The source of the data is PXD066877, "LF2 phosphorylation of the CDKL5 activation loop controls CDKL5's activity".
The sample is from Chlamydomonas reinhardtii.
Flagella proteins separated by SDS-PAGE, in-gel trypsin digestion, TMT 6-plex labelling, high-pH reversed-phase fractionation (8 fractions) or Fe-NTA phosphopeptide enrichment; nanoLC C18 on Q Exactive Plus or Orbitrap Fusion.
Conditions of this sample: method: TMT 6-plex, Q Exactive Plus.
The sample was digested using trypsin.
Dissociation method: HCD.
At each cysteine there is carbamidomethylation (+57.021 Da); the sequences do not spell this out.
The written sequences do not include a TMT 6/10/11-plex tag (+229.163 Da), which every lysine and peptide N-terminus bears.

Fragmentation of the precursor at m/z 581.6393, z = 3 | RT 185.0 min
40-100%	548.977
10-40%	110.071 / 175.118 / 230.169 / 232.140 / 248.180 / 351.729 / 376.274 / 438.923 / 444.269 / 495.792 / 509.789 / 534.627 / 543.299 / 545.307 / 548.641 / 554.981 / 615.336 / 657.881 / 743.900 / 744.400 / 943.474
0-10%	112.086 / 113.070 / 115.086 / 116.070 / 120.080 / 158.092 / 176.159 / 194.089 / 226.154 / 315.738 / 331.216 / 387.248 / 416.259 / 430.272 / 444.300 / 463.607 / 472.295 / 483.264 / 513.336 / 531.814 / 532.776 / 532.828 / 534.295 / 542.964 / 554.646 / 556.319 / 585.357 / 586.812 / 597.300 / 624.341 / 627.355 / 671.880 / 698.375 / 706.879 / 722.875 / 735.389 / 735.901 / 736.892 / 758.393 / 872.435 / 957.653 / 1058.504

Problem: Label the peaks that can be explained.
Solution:
m/z 175.12: y1 +R
m/z 416.26: y3 +LQ
m/z 351.73: b2^2 +KD
m/z 387.25: b3^2 +A
m/z 444.27: b4^2 +N
m/z 509.79: b5^2 +M
m/z 545.31: b6^2 +A
m/z 158.09: y1-NH3
m/z 556.32: y5-H3PO4
m/z 627.36: y6-H3PO4
m/z 758.39: y7-H3PO4
m/z 872.44: y8-H3PO4
m/z 943.47: y9-H3PO4
m/z 1058.50: y10-H3PO4
m/z 615.34: b8-H3PO4^2
m/z 671.88: b9-H3PO4^2
m/z 735.90: b10-H3PO4^2
m/z 548.98: parent-H3PO4^3
m/z 112.09: Imm-R-NH3
m/z 230.17: whole tag

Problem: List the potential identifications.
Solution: KDANMAAS[+79.9663]LQR (confident, 99%)

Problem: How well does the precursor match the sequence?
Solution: The theoretical value, m/z 581.6390, yields a relative error of +0.5 ppm.

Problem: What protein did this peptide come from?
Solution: Flagellar associated protein (CHLRE_03g171900v5, A0A2K3DX53), residues 486 to 496.

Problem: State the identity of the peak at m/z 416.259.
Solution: Assignment for m/z 416.259: y3, i.e. the last 3 residues (LQR), charge 1+.